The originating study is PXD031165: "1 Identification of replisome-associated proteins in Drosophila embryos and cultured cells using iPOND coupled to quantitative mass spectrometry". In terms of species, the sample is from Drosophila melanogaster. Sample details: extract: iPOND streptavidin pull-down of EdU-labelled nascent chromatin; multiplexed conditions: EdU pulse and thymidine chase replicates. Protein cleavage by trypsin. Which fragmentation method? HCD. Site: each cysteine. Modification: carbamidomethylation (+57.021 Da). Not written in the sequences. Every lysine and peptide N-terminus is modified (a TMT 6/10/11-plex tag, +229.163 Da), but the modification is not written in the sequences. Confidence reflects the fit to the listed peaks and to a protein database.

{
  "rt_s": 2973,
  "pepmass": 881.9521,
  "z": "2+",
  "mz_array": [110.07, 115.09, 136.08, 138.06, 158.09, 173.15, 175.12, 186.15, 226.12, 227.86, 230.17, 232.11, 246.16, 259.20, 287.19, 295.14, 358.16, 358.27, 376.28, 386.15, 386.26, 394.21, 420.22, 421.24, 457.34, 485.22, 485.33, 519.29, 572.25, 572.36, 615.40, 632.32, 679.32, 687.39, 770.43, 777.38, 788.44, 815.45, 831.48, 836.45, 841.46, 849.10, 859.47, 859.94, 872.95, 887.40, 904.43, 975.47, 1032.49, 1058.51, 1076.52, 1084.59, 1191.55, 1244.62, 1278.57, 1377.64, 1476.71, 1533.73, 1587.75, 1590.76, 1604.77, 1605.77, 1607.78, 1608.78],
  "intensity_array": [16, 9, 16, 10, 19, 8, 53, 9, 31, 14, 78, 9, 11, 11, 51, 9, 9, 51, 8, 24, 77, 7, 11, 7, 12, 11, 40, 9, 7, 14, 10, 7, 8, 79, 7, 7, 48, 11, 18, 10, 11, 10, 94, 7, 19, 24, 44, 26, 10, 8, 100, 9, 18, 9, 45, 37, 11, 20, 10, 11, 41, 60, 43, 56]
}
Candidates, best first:
#1 GVVSDTAPQCVSSAR | very strong
Theoretical neutral mass: 1761.8882 Da | Backbone bonds with an ion: 12 of 14 | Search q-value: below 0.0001 | Protein: 2-hydroxyacyl-CoA lyase (Hacl, Q7K3B7) | Organism: Drosophila melanogaster | Measured neutral mass: 1761.890 Da
Matched peaks:
175.12  y(1)
246.16  y(2)
420.22  y(4)
519.29  y(5)
679.32  y(6)
904.43  y(8)
975.47  y(9)
1076.52  y(10)
1191.55  y(11)
1278.57  y(12)
1377.64  y(13)
1476.71  y(14)
287.19  b(1)
386.26  b(2)
485.33  b(3)
572.36  b(4)
687.39  b(5)
788.44  b(6)
859.47  b(7)
1084.59  b(9)
1244.62  b(10)
158.09  y(1)-17
887.40  y(8)-17
1058.51  y(10)-18
770.43  b(6)-18
841.46  b(7)-18
259.20  a(1)
358.27  a(2)
457.34  a(3)
831.48  a(7)
872.95  prec-18^2
226.12  int PQ
386.15  int PQC
485.22  int PQCV
572.25  int PQCVS
230.17  cleaved tag